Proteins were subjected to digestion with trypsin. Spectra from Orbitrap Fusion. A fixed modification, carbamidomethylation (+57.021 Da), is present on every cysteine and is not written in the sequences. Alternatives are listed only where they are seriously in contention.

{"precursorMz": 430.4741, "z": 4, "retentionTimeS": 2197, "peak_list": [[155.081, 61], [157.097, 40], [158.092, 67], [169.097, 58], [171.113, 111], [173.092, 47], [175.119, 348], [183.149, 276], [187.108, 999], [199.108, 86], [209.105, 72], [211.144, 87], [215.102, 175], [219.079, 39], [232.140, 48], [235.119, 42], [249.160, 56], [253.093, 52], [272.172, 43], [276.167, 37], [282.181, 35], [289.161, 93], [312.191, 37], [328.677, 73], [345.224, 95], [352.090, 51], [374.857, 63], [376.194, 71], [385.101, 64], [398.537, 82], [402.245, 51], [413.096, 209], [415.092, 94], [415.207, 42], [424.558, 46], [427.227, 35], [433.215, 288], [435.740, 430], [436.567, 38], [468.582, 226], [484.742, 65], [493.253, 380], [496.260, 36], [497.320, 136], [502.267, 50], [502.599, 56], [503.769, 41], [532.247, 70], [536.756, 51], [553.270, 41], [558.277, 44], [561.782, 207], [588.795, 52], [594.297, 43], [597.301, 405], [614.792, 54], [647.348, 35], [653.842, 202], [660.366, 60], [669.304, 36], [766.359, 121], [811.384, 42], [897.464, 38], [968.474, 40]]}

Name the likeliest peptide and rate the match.
DVTPIAHN(deam)GCRPPKR (99%)

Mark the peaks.
  158.09 y1-17
  171.11 TP-28 internal
  175.12 y1
  183.15 PI-28 internal
  187.11 a2
  199.11 TP internal
  209.11 AH internal
  211.14 PI internal
  215.10 b2
  253.09 HN(deam) internal
  282.18 PIA internal
  312.19 TPI internal
  374.86 y9(3+)
  398.54 y10(3+)
  427.23 y7-17(2+)
  435.74 y7(2+)
  468.58 y12(3+)
  484.74 y8-17(2+)
  493.25 y8(2+)
  497.32 y4
  502.27 y13(3+)
  502.60 y13(3+) isotope
  553.27 y9-17(2+)
  561.78 y9(2+)
  597.30 y10(2+)
  653.84 y11(2+)
  968.47 y8-17

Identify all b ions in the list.
b2.

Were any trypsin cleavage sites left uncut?
1 altogether: after K14.

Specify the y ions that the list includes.
y1, y4, y7, y8, y9, y10, y11, y12 and y13.